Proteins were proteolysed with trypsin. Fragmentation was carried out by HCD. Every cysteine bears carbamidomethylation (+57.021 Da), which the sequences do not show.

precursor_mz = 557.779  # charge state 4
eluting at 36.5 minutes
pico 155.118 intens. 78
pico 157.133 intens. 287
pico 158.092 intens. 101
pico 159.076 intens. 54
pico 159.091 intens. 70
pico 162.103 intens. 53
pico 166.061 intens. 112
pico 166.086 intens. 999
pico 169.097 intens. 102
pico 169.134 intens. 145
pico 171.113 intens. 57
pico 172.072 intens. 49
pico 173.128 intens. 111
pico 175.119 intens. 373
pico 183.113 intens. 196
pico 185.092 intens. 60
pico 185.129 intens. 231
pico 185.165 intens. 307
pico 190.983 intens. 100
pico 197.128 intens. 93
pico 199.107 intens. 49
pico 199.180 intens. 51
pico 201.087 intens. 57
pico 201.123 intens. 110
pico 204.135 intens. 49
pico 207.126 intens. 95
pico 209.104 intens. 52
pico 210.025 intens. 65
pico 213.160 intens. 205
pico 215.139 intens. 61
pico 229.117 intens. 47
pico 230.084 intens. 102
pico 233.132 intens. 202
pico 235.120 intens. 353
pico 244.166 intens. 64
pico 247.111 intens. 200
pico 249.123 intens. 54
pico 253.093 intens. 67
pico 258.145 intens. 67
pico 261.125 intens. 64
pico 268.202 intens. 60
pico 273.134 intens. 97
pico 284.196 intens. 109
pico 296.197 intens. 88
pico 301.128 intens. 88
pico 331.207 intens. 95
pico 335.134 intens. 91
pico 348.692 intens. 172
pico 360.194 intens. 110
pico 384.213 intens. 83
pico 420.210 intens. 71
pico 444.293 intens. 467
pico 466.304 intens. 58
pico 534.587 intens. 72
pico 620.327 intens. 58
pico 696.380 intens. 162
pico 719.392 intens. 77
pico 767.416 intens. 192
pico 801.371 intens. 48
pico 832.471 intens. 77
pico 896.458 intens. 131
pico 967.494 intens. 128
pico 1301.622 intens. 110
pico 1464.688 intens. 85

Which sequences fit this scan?
VM(ox)IVAPHYGNYAEAHDIGVR
Estimated confidence: 0.99
Other possibilities: -

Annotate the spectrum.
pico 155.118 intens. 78 unassigned
pico 157.133 intens. 287 unassigned
pico 158.092 intens. 101 y1-17
pico 159.076 intens. 54 unassigned
pico 159.091 intens. 70 unassigned
pico 162.103 intens. 53 unassigned
pico 166.061 intens. 112 unassigned
pico 166.086 intens. 999 unassigned
pico 169.097 intens. 102 unassigned
pico 169.134 intens. 145 unassigned
pico 171.113 intens. 57 unassigned
pico 172.072 intens. 49 unassigned
pico 173.128 intens. 111 unassigned
pico 175.119 intens. 373 y1
pico 183.113 intens. 196 b2-64
pico 185.092 intens. 60 unassigned
pico 185.129 intens. 231 unassigned
pico 185.165 intens. 307 unassigned
pico 190.983 intens. 100 unassigned
pico 197.128 intens. 93 unassigned
pico 199.107 intens. 49 unassigned
pico 199.180 intens. 51 unassigned
pico 201.087 intens. 57 unassigned
pico 201.123 intens. 110 unassigned
pico 204.135 intens. 49 unassigned
pico 207.126 intens. 95 unassigned
pico 209.104 intens. 52 unassigned
pico 210.025 intens. 65 unassigned
pico 213.160 intens. 205 unassigned
pico 215.139 intens. 61 unassigned
pico 229.117 intens. 47 unassigned
pico 230.084 intens. 102 unassigned
pico 233.132 intens. 202 unassigned
pico 235.120 intens. 353 unassigned
pico 244.166 intens. 64 unassigned
pico 247.111 intens. 200 b2
pico 249.123 intens. 54 unassigned
pico 253.093 intens. 67 unassigned
pico 258.145 intens. 67 unassigned
pico 261.125 intens. 64 unassigned
pico 268.202 intens. 60 unassigned
pico 273.134 intens. 97 unassigned
pico 284.196 intens. 109 int IVA
pico 296.197 intens. 88 b3-64
pico 301.128 intens. 88 unassigned
pico 331.207 intens. 95 y3
pico 335.134 intens. 91 int YGN
pico 348.692 intens. 172 y6(2+)
pico 360.194 intens. 110 b3
pico 384.213 intens. 83 y7(2+)
pico 420.210 intens. 71 unassigned
pico 444.293 intens. 467 y4
pico 466.304 intens. 58 b5-64
pico 534.587 intens. 72 y14(3+)
pico 620.327 intens. 58 unassigned
pico 696.380 intens. 162 y6
pico 719.392 intens. 77 unassigned
pico 767.416 intens. 192 y7
pico 801.371 intens. 48 y14(2+)
pico 832.471 intens. 77 unassigned
pico 896.458 intens. 131 y8
pico 967.494 intens. 128 y9
pico 1301.622 intens. 110 y12
pico 1464.688 intens. 85 y13

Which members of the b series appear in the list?
b2 and b3.

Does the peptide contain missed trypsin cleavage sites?
No, none.

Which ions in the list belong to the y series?
y1, y3, y4, y6, y7, y8, y9, y12, y13 and y14.

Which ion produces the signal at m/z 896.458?
mz=896.458; ion=y8; description=the last 8 residues (EAHDIGVR), charge 1+